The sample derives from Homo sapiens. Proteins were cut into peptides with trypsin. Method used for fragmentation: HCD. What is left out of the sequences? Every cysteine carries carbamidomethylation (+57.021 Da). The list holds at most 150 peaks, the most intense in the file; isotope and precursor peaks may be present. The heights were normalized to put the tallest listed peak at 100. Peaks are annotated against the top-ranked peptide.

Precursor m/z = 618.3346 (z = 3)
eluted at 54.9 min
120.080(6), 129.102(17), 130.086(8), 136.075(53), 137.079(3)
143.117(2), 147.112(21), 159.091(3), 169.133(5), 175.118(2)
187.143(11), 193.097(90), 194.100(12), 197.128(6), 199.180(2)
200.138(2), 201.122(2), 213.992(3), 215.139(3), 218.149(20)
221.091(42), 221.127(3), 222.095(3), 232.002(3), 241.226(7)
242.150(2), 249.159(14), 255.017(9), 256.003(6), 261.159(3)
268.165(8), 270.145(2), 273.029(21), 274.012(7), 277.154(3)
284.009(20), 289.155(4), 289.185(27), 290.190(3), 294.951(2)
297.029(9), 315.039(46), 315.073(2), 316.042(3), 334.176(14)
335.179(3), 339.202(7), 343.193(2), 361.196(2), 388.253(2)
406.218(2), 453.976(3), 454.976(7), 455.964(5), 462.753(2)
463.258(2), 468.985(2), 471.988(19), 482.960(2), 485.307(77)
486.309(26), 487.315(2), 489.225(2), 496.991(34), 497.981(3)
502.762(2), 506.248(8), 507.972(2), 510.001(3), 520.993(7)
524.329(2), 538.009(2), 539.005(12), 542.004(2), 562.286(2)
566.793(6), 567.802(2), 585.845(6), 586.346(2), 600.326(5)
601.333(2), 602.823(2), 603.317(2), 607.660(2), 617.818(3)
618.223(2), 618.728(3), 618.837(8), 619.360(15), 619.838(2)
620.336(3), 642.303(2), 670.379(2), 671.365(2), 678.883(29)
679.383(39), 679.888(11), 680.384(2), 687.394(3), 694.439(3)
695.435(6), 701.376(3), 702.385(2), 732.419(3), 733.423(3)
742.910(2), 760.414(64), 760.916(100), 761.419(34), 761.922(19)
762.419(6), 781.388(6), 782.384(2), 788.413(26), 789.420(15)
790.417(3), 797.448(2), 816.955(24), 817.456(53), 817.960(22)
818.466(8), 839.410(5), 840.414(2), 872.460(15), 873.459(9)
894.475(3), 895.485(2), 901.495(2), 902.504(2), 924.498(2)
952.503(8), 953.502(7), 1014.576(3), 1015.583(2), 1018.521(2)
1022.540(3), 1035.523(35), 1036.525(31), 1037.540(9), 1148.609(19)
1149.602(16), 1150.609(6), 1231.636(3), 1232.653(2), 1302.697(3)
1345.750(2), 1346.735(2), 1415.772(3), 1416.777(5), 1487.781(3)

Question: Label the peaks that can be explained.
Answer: 760.92 [y13++ isotope]; 193.10 [a2+]; 485.31 [y5+]; 760.41 [y13++]; 136.08 [imm. Y]; 221.09 [b2+]; 679.38 [y12++ isotope]; 761.42 [y13++ 2nd isotope]; 678.88 [y12++]; 289.19 [y3+]; 788.41 [y8+]; 486.31 [y5+ isotope]; 816.96 [y14++]; 147.11 [y1+]; 218.15 [y2+]; 761.92 [y13++ 3rd isotope]; 129.10 [y1-H2O+]; 789.42 [y8+ isotope]; 334.18 [b3+]; 249.16 [int. YI-CO]; 194.10 [a2+ isotope]; 679.89 [y12++ 2nd isotope]; 130.09 [y1-NH3+]; 952.50 [b7+]; 268.17 [int. PVA]; 506.25 [int. YWR]; 339.20 [int. PVAA]; 953.50 [b7+ isotope]; 197.13 [int. PV]; 585.85 [y11++]; 169.13 [int. PV-CO]; 839.41 [b6+]; 600.33 [y6+]; 222.10 [b2+ isotope]; 277.15 [int. YI]; 159.09 [imm. W]; 335.18 [b3+ isotope]; 701.38 [y7+]; 137.08 [imm. Y isotope]; 290.19 [y3+ isotope]; 1014.58 [y10+]; 790.42 [y8+ 2nd isotope]; 901.50 [y9+]; 840.41 [b6+ isotope]; 200.14 [y2-H2O+]; 680.38 [y12++ 3rd isotope]; 586.35 [y11++ isotope]; 670.38 [y12-NH3++]; 902.50 [y9+ isotope]; 201.12 [y2-NH3+]; 487.32 [y5+ 2nd isotope]; 388.25 [y4+]; 702.39 [y7+ isotope]; 601.33 [y6+ isotope]; 242.15 [int. VAA]; 1015.58 [y10+ isotope]

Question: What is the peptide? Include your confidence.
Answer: GYIYWRLLSTDPVAAK, probability 0.99

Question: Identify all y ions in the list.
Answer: y1, y2, y3, y4, y5, y6, y7, y8, y9, y10, y11, y12, y13 and y14.

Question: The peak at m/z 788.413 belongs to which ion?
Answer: The ion at m/z 788.413 is y8+, corresponding to the last 8 residues (STDPVAAK), charge 1+.

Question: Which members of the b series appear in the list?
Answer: b2, b3, b6 and b7.

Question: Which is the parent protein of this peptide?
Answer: AP-1 complex subunit beta-1 (AP1B1, Q10567), residues 523 to 538.